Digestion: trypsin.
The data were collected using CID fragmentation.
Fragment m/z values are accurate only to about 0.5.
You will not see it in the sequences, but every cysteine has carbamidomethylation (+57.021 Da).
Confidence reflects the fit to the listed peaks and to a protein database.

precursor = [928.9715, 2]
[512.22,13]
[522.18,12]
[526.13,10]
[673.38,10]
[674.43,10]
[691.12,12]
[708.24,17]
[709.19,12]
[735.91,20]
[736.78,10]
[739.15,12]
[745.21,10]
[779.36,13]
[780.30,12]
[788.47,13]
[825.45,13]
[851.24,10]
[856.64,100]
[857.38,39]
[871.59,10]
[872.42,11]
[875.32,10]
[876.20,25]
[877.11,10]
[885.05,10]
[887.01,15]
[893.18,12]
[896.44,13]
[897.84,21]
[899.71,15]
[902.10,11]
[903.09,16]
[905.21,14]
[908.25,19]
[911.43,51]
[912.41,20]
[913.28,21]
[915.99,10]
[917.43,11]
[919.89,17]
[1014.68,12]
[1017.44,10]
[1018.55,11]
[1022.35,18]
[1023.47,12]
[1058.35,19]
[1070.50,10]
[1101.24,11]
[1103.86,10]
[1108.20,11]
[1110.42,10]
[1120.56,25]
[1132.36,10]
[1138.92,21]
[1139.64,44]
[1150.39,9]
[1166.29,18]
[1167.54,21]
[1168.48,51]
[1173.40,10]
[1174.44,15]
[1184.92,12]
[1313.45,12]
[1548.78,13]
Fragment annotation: 522.18 y4; 708.24 y5 +W; 779.36 y6 +A; 1022.35 y8 +GW; 1166.29 y10 +GS; 1313.45 y11 +F; 691.12 b7; 526.13 b6-18; 875.32 b10-17; 1132.36 b12-17; 919.89 precursor-18^2+; 1023.47 y8 iso1
Peptide: TAAATQFGSGWAWLVYK 90%
Modified residues: none
Formula: C89H125N21O23
Monoisotopic mass: 1855.9257 Da
Mass error: +1.5 ppm
Intensity explained: 15%
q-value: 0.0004
Observed mass: 1855.928 Da
Residues the ladder does not order: T1-Q6, G8-S9, G10-W11, L14-K17